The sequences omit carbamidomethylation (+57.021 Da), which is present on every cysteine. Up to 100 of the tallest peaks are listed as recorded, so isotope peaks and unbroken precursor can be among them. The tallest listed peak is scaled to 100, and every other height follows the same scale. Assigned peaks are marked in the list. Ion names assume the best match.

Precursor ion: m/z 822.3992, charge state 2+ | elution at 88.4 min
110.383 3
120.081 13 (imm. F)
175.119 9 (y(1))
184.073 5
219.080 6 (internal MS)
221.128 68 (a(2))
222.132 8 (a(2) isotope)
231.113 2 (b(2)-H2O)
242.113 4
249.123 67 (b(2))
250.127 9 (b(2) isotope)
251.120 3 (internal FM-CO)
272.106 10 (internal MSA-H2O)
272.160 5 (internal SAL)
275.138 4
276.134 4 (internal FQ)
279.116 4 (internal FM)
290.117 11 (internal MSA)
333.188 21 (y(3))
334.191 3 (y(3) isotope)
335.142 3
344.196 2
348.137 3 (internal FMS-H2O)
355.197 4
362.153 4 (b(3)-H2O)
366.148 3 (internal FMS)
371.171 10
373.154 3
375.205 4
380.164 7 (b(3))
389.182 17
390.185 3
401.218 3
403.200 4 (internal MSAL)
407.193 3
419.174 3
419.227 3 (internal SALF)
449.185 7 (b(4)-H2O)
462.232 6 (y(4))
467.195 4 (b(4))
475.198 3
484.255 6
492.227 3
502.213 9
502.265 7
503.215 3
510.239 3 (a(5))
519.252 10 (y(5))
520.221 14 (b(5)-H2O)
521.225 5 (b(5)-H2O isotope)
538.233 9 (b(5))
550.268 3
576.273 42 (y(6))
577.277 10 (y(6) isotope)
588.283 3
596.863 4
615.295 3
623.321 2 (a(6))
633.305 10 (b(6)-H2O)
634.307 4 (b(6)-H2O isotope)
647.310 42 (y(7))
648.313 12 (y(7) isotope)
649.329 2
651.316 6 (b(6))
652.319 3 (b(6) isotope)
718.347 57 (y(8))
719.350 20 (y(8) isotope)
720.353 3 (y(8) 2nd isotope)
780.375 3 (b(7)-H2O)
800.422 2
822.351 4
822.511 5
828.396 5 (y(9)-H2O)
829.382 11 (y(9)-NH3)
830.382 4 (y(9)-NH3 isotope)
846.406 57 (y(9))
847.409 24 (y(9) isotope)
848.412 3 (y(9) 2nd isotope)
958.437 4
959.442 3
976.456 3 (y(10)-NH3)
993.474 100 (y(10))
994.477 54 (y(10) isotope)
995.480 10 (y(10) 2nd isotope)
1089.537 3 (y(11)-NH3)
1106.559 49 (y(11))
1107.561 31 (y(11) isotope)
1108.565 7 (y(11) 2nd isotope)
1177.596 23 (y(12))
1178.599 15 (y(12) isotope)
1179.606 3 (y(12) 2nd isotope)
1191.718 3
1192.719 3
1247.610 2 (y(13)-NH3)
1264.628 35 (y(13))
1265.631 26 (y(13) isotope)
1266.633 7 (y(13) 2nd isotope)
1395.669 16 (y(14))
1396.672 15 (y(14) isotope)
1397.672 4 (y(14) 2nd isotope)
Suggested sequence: TFMSALFQAAGGEGTR
ID confidence: 99%
Next best: -
Modifications: none; Molecular formula: C71H110N20O23S; Theoretical neutral mass: 1642.7773 Da; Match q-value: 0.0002; Protein: Nucleolar protein NOP52/RRP1 (A0A0F7SU92); Protein positions: 290-305; Observed mass: 1642.784 Da

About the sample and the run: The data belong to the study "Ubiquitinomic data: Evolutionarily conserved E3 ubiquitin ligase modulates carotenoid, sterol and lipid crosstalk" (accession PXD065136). The sample was taken from Phaffia rhodozyma. Recorded for this sample: strain: CBS 6938; material: cells; time: 12 h culture; extract: K-ε-GG ubiquitin remnant peptide enrichment. Proteins were proteolysed with trypsin. The spectra come from Q Exactive HF-X, and fragmentation was by HCD.